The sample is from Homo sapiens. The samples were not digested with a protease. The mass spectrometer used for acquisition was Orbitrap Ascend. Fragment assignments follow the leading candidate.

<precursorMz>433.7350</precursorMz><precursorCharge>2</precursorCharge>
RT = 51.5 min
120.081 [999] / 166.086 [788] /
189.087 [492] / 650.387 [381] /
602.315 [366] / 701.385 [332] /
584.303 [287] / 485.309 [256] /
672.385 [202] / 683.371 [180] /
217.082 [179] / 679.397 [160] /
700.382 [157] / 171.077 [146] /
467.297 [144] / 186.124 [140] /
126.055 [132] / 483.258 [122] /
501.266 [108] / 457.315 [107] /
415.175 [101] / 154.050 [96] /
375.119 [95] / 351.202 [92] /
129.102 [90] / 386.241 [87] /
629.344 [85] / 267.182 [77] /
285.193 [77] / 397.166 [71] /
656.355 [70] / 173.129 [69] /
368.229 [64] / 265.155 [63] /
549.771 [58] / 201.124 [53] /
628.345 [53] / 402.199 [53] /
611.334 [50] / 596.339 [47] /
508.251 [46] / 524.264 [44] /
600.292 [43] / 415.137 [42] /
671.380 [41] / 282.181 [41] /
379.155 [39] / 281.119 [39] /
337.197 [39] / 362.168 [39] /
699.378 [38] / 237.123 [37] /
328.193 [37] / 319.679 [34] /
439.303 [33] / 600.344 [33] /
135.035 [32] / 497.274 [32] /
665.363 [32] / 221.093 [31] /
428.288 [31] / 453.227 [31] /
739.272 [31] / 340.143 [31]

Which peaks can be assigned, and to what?
120.081 = F immonium | 166.086 = y1 | 189.087 = a2 | 650.387 = y6 | 602.315 = b6 | 701.385 = b7 | 584.303 = b6-H2O | 683.371 = b7-H2O | 217.082 = b2 | 186.124 = int GK | 483.258 = b5-H2O | 501.266 = b5 | 386.241 = int GKVT | 285.193 = int GKV | 173.129 = int VT-CO | 265.155 = y2 | 201.124 = int VT | 402.199 = b4 | 428.288 = int KVTV

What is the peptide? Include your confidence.
#1 SEGKVTVF (0.99)

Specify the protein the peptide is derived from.
DENN domain-containing protein 3 (DENND3, A2RUS2), residues 922 to 929.

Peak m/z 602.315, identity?
The ion b6 gives the peak at m/z 602.315; it corresponds to the first 6 residues (SEGKVT), charge 1+.

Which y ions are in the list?
y1, y2 and y6.

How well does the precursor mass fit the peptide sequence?
Compared with the calculated m/z (433.7345), the error amounts to +1.1 ppm.